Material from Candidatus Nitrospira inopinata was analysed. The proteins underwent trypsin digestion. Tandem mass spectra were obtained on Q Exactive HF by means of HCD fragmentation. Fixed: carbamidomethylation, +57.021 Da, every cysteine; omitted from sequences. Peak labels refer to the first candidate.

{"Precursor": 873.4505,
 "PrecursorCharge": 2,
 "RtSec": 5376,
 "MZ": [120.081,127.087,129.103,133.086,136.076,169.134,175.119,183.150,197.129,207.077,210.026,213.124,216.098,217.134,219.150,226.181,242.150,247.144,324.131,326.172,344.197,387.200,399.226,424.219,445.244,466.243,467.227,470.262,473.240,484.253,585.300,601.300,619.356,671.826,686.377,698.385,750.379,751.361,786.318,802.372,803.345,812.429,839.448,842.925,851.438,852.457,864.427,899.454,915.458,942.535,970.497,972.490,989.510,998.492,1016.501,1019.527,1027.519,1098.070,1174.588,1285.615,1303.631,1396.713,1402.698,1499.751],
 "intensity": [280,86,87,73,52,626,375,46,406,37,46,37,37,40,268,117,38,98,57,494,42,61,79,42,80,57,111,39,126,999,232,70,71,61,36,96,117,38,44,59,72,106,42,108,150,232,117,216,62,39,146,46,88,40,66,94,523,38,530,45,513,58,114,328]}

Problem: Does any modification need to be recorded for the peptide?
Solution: No, nothing to report.

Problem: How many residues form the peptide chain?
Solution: A total of 16 residues.

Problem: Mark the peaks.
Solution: imm. F = 120.081; internal VP-CO = 169.134; y1 = 175.119; internal VP = 197.129; internal GAS = 216.098; a2 = 219.150; b2 = 247.144; internal PVE = 326.172; b3 = 344.197; y3 = 387.200; y4-H2O = 466.243; y4-NH3 = 467.227; internal PVEF = 473.240; y4 = 484.253; y5 = 585.300; internal PVEFGA = 601.300; y6 = 698.385; y14++ = 750.379; y7 = 812.429; y8 = 899.454; y9 = 970.497; y10 = 1027.519; y11 = 1174.588; y12-H2O = 1285.615; y12 = 1303.631; y13 = 1402.698; y14 = 1499.751

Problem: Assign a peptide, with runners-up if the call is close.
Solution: FVPVEFGASNLTPPDR (0.99)

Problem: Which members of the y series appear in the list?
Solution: y1, y3, y4, y5, y6, y7, y8, y9, y10, y11, y12, y13 and y14.

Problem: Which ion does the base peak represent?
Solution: The annotation at m/z 484.253 is y4, which stands for the last 4 residues (PPDR), charge 1+.

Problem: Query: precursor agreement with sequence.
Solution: We calculate m/z 873.4465, so the error is +4.6 ppm.

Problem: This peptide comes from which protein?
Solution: Multicopper oxidase (NITINOP_1014, A0A0S4KPR2), residues 1963 to 1978.